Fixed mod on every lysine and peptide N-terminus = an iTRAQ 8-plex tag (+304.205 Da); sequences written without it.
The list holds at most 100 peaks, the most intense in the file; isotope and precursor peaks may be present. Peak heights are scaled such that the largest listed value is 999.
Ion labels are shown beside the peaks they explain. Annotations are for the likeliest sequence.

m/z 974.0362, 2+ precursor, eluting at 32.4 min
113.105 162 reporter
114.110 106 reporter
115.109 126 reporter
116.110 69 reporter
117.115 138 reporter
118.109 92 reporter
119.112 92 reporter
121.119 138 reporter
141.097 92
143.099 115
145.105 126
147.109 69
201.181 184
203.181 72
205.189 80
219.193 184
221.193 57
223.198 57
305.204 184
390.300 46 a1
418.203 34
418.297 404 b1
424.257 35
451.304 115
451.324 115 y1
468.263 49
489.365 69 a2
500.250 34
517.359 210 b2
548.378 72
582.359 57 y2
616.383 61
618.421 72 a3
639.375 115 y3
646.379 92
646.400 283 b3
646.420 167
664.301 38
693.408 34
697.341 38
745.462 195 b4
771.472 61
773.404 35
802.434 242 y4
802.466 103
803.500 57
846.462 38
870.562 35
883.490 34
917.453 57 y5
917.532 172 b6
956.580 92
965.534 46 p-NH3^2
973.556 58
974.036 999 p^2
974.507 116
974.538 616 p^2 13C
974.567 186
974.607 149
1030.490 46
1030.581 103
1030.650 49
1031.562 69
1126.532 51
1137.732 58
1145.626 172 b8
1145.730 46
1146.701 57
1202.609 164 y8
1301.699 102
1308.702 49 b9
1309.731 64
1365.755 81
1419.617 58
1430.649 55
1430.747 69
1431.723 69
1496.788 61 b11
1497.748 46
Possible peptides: {"LVEVGDIDYGMK": 0.99}
Modified residues: only the fixed ones; Formula: C73[13C]14H143N19[15N]2O26S; Mass error: -3.4 ppm; Bonds covered: 10 of 11; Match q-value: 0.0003; From protein: Uncharacterized protein (TEU_11335, A0A097QWL4); Taxon: Thermococcus eurythermalis; Neutral mass: 1946.058 Da; Order not shown by the fragments: G5-D6

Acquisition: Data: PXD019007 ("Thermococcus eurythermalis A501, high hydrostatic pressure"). Sample organism: Thermococcus eurythermalis. Sample details: strain: A501; material: cells; medium: Thermococcales rich medium; genome: CP008887-CP008888. The protease here was trypsin. Instrument | TripleTOF 5600.